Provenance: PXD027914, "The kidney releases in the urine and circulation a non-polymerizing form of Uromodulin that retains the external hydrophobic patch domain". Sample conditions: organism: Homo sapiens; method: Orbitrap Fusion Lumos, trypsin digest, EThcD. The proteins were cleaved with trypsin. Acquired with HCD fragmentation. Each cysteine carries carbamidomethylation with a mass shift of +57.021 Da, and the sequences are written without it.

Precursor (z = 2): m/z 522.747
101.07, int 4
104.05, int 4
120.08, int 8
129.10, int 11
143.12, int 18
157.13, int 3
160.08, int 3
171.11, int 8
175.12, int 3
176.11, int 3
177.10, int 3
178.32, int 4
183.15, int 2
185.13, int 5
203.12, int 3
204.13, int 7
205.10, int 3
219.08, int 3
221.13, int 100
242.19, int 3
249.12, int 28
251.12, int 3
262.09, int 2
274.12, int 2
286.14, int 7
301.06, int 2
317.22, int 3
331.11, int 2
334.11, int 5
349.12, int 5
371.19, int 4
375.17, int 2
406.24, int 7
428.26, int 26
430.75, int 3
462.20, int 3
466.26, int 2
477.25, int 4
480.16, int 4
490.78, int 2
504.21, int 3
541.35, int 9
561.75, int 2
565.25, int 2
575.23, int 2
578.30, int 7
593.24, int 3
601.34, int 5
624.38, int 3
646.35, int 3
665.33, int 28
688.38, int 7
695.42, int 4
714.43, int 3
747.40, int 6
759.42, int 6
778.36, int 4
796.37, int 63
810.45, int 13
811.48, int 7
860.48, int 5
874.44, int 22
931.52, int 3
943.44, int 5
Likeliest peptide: TFMSTCLKG
Match confidence: almost certain
Mods: only the fixed ones; Chemical formula: C44H73N11O14S2; Calculated mass: 1043.4780 Da; Matched intensity: 54%; Precursor neutral mass: 1043.479 Da; Order not shown by the fragments: K8-G9
Fragment annotation:
mz,ion
104.05,M immonium
120.08,F immonium
204.13,y2
219.08,MS internal
221.13,a2
242.19,LK internal
249.12,b2
262.09,TC internal
274.12,CL internal
317.22,y3
331.11,STC-H2O internal
349.12,STC internal
375.17,TCL internal
462.20,STCL internal
477.25,y4
480.16,MSTC internal
578.30,y5
665.33,y6
778.36,y7-H2O
796.37,y7
943.44,y8
Likely co-fragmented peptide: AVDAM(ox)IPVGR (2+), giving b2 171.11, y1 175.12, b3 286.14, y4 428.26, b5 504.21, y5 541.35, y6 688.38, y7 759.42, y8 874.44